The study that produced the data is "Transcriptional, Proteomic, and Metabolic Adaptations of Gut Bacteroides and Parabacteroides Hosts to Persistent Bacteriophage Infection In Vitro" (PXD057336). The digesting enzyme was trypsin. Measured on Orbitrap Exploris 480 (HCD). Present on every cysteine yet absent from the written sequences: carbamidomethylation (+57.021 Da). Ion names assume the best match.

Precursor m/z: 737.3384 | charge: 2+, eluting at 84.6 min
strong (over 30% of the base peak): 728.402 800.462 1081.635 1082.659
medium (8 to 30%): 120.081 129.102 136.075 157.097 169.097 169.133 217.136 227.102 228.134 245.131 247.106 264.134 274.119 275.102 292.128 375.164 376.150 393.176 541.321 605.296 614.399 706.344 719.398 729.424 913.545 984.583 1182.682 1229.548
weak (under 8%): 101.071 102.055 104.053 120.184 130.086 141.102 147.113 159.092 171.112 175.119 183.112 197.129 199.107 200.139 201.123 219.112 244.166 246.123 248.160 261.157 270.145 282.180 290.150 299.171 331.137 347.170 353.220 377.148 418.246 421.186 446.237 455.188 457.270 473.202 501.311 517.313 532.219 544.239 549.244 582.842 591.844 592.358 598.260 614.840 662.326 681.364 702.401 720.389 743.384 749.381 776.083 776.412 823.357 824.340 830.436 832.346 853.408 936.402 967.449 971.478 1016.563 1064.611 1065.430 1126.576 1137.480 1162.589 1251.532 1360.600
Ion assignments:
- y1 +K, 147.113
- y2 +T, 248.160
- y5 +PEM, 605.296
- y6 +T, 706.344
- y7 +F, 853.408
- y8 +N, 967.449
- y10 +FD, 1229.548
- y11 +M, 1360.600
- b2 +IM, 245.131
- y1-H2O, 129.102
- y1-NH3, 130.086
- a2, 217.136
- imm(E), 102.055
- imm(M), 104.053
- imm(F), 120.081
Rank 1: IMFDNFTPEMTK - strong
Formula: C66H100N14O20S2
Monoisotopic mass: 1472.6680 Da
Mass error: -3.9 ppm
Share of listed intensity explained: 17%
Measured neutral mass: 1472.662 Da
Apparently also in the isolation window: QYTPALADLNIVR, charge 2, m/z 737.41; its peaks: y1 175.119, b2 292.128, b3 393.176, y4 501.311, y5 614.399, y6 729.424, y7 800.462, y8 913.545, y9 984.583, y10 1081.635, y11 1182.682